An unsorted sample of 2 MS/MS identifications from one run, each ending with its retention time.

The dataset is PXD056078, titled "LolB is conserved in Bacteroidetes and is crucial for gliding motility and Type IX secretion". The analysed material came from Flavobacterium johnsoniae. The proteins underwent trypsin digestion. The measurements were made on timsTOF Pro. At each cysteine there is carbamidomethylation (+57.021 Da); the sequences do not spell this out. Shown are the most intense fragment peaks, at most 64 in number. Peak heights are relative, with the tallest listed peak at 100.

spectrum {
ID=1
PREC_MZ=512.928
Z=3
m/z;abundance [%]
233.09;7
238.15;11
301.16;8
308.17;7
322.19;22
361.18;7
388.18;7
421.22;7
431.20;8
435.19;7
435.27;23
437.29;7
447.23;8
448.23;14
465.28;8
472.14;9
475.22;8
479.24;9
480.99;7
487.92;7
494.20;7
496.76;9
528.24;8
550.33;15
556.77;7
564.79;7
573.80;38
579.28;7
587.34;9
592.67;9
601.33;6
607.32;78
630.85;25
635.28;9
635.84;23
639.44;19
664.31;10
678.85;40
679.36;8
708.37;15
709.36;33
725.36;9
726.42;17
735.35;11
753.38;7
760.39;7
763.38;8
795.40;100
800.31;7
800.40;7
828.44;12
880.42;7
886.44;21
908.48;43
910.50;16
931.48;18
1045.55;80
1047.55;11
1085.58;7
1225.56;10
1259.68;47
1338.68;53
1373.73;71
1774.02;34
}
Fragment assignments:
- y2, 322.19
- y3, 435.27
- y5, 607.32
- y6, 708.37
- y7, 795.40
- y8, 908.48
- y9, 1045.55
- y10²⁺, 573.80
- y11, 1259.68
- y12, 1373.73
- y10-H2O²⁺, 564.79
- y12-NH3²⁺, 678.85
- b4-NH3, 475.22
- b6-NH3, 725.36
- int(LTHL), 465.28
Putative IDs: {"YNLTHLSTGDIFR": 0.99}
RT: 38.5 min

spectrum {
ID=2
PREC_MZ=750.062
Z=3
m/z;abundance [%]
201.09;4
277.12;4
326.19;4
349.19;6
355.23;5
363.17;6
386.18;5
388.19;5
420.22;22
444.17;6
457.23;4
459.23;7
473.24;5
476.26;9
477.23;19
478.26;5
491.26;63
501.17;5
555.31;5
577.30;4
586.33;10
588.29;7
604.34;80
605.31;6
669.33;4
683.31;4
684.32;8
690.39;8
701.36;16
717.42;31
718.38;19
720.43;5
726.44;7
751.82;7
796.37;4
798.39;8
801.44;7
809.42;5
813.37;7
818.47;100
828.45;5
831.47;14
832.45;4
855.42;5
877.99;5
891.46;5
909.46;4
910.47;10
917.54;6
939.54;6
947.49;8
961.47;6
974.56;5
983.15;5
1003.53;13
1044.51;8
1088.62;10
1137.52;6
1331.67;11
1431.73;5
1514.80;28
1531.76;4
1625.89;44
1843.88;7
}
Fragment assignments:
- y3, 349.19
- y4, 420.22
- y5, 491.26
- y6, 604.34
- y7, 717.42
- y8, 818.47
- y9, 917.54
- y10, 974.56
- y11, 1088.62
- y19²⁺, 1003.53
- b4, 477.23
- b6, 718.38
- b7, 831.47
- b12, 1331.67
- b14, 1531.76
- y5-H2O, 473.24
- y6-H2O, 586.33
- y8-NH3, 801.44
- y16-H2O, 1625.89
- b3-H2O, 388.19
- b4-H2O, 459.23
- b6-NH3, 701.36
- a6, 690.39
- int(YAQ), 363.17
- int(LIDD), 457.23
Putative IDs: {"EIYAQLIDDVNGVTILAASSR": 0.99}
RT: 56.9 min